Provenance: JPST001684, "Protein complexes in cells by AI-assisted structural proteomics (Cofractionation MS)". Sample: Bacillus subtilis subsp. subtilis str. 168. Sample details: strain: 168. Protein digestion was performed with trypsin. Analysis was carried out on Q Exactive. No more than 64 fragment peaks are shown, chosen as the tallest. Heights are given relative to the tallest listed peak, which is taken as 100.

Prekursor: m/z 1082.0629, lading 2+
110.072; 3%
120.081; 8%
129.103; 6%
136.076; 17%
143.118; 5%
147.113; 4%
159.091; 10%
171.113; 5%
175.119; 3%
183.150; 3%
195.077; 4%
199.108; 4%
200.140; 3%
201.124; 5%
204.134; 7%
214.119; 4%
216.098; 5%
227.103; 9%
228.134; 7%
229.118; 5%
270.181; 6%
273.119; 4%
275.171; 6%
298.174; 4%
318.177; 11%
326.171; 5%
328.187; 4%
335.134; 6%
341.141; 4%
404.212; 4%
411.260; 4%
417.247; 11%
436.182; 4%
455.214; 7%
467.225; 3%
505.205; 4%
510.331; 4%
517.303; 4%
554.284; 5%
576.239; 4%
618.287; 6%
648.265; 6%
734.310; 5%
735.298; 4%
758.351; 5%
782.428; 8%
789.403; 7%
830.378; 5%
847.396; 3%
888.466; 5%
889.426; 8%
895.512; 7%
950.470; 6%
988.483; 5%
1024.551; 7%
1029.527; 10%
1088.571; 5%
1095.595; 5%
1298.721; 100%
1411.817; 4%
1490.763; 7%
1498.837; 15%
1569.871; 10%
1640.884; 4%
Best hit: YGNTSAASIPISLVE[Methyl]ELEAGK (confidence 0.45); else YGNTSAASIPISLVEE[Methyl]LEAGK (confidence 0.45)
Protein match: Beta-ketoacyl-[acyl-carrier-protein] synthase III 1 (fabHA, O34746); Position in protein: 265-285; Precursor neutral mass: 2162.111 Da
Ion assignments for the first candidate:
1298.721 → y(12)
136.076 → imm Y
1498.837 → y(14)
1569.871 → y(15)
204.134 → y(2)
789.403 → y(7)
648.265 → b(7)-NH3
129.103 → y(1)-H2O
335.134 → b(3)
275.171 → y(3)
734.310 → b(8)-H2O
201.124 → int SI
216.098 → int NT
888.466 → y(8)
735.298 → b(8)-NH3
298.174 → int SIP
517.303 → y(5)
147.113 → y(1)
576.239 → b(6)-H2O
411.260 → int SIPI
273.119 → int GNT
436.182 → b(4)
404.212 → y(4)
510.331 → int PISLV
505.205 → b(5)-H2O
847.396 → b(9)-H2O